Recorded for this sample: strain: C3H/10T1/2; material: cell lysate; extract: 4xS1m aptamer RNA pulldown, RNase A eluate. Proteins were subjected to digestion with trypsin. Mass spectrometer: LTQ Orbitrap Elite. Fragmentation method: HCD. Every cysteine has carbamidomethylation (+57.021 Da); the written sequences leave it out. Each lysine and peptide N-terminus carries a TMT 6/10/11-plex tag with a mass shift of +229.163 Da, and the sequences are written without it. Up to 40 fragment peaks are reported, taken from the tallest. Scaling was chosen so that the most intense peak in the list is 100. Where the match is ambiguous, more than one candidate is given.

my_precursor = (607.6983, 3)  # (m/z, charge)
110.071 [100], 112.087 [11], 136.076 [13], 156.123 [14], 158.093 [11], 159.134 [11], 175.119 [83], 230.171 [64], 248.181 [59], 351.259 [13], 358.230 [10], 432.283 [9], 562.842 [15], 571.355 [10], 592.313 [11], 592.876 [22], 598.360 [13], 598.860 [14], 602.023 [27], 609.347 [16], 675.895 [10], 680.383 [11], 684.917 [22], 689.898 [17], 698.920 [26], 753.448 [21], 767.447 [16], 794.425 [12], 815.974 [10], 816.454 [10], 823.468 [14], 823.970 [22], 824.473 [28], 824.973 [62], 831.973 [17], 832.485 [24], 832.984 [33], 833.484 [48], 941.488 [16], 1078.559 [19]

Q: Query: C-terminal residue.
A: R, arginine.

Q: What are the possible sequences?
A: KRHFNAPSHIR (prob. 99%)

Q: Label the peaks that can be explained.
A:
110.071: imm H
112.087: imm R-NH3
158.093: y1-NH3
175.119: y1
230.171: whole tag
432.283: b3-NH3^2
562.842: b5-NH3^2
571.355: b5^2
592.313: y5-NH3
598.360: b6-NH3^2
598.860: b6-NH3^2 13C
602.023: parent-NH3^3
609.347: y5
680.383: y6
689.898: b8-H2O^2
698.920: b8^2
767.447: b9^2
794.425: y7
941.488: y8
1078.559: y9